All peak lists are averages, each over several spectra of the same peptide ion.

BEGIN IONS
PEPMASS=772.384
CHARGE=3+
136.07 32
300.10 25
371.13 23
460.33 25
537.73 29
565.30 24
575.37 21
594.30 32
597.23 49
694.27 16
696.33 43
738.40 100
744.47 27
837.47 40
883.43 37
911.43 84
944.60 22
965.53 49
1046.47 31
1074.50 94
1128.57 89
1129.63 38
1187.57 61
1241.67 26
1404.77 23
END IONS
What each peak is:
imm Y 136.07
b2 300.10
b3 371.13
y4 460.33
b9++ 537.73
y9++ 565.30
y5 575.37
b10++ 594.30
b5 597.23
y11-NH3++ or y11-H2O++ 694.27
b6 696.33
y6 738.40
y7 837.47
a8 883.43
b8 911.43
y8 965.53
b9 1074.50
y9 1128.57
y9 iso1 1129.63
b10 1187.57
y10 1241.67
y11 1404.77
Proposed sequence: C[+39.9949]RAPEVSQYIYQVYDSILK - secure
Mods: cyclised carbamidomethylation on C1 | Bond coverage: 12 of 18

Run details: Organism: Rattus norvegicus. Note that fragmentation was by CID. Fragment tolerance: 0.5 m/z.